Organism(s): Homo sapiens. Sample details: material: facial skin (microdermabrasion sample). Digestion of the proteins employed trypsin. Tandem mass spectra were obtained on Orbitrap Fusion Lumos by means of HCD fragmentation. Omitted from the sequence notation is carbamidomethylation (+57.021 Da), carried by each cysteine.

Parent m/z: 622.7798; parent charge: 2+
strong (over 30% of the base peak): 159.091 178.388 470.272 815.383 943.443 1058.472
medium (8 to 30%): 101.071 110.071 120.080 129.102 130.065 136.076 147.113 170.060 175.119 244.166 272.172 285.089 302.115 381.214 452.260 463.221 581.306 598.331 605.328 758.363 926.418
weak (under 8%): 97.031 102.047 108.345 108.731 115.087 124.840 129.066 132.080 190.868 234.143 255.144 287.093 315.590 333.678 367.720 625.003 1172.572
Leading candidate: WDQGCQPTPR
Confidence in the match: 0.99
Calculated mass: 1243.5404 Da; Precursor mass error: +3.7 ppm; Bond coverage: 8 of 9; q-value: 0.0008; Neutral mass: 1243.545 Da; Termini: one end was not made by the enzyme
What each peak is: [(175.119, "y1"), (272.172, "y2"), (470.272, "y4"), (598.331, "y5"), (758.363, "y6"), (815.383, "y7"), (943.443, "y8"), (1058.472, "y9"), (302.115, "b2"), (255.144, "y2-NH3"), (452.260, "y4-H2O"), (581.306, "y5-NH3"), (926.418, "y8-NH3"), (463.221, "y8-H2O(2+)"), (101.071, "imm. Q"), (159.091, "imm. W")]